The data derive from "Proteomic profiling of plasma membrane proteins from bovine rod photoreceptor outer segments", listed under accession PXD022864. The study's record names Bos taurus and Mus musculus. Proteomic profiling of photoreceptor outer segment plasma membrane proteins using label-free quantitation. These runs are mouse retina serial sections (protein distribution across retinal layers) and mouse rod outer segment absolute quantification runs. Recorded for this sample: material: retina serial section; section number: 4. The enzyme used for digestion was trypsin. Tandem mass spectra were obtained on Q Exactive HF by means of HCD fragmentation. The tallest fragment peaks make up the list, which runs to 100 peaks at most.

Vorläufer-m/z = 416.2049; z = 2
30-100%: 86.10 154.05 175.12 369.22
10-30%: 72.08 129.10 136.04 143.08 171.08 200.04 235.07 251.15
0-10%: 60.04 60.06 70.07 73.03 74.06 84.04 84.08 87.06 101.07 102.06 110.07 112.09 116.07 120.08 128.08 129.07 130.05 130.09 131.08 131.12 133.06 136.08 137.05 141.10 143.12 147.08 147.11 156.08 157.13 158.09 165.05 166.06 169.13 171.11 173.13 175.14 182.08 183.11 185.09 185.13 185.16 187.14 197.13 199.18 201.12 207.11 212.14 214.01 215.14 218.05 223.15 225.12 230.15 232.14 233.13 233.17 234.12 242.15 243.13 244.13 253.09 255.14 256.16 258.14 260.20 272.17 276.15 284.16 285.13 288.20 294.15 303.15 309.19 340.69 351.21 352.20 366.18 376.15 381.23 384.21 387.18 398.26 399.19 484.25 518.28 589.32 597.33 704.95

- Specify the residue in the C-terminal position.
  That is arginine (R).

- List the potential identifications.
  SM[Oxidation]IDPPR
Certainty: secure, 98%

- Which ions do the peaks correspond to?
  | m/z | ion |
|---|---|
| 175.12 | y(1) |
| 272.17 | y(2) |
| 369.22 | y(3) |
| 484.25 | y(4) |
| 597.33 | y(5) |
| 235.07 | b(2) |
| 158.09 | y(1)-NH3 |
| 255.14 | y(2)-NH3 |
| 351.21 | y(3)-H2O |
| 352.20 | y(3)-NH3 |
| 171.08 | b(2)-CH4SO |
| 284.16 | b(3)-CH4SO |
| 399.19 | b(4)-CH4SO |
| 60.04 | a(1) |
| 384.21 | precursor-CH4SO++ |
| 376.15 | internal M[Oxidation]ID |
| 70.07 | Imm-P |
| 86.10 | Imm-L/I |
| 112.09 | Imm-R-NH3 |

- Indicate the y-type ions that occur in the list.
  y1, y2, y3, y4 and y5.

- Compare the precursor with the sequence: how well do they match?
  The calculated m/z comes out at 416.2051, for an error of -0.5 ppm.